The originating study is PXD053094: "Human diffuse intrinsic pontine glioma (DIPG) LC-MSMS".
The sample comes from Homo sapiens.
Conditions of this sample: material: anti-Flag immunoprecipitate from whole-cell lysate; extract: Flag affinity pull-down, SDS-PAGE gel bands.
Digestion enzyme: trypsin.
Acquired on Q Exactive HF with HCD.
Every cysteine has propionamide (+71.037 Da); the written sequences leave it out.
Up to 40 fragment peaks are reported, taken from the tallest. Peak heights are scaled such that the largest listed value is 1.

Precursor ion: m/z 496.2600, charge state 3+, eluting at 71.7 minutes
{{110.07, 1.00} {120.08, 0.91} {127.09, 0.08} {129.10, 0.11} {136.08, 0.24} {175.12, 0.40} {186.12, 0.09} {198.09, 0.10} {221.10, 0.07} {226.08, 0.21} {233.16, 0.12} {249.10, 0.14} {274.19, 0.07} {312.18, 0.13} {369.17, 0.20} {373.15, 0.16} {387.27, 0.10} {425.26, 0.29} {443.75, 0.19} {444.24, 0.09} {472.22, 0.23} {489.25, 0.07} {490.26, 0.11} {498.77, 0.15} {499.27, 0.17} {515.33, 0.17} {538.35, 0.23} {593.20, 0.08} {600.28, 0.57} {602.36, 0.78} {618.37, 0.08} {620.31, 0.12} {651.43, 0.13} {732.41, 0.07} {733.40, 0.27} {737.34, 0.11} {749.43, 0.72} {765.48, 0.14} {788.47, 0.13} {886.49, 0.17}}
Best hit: (-17.03)-QDFVQHFSQIVR
Estimated probability: 0.90
Modifications: cyclisation to pyroglutamate on the N-terminus
Elemental formula: C68H99N19O19
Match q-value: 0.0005
Source protein: Farnesyl pyrophosphate synthase (FDPS, P14324)
Species: Homo sapiens
Stretches of unproven order: Q1-Q5
Labelled peaks:
| m/z | ion |
|---|---|
| 110.07 | immonium H |
| 120.08 | immonium F |
| 175.12 | y1 |
| 274.19 | y2 |
| 387.27 | y3 |
| 443.75 | y7(2+) |
| 498.77 | y8-18(2+) |
| 499.27 | y8-17(2+) |
| 515.33 | y4 |
| 602.36 | y5 |
| 732.41 | y6-17 |
| 749.43 | y6 |
| 886.49 | y7 |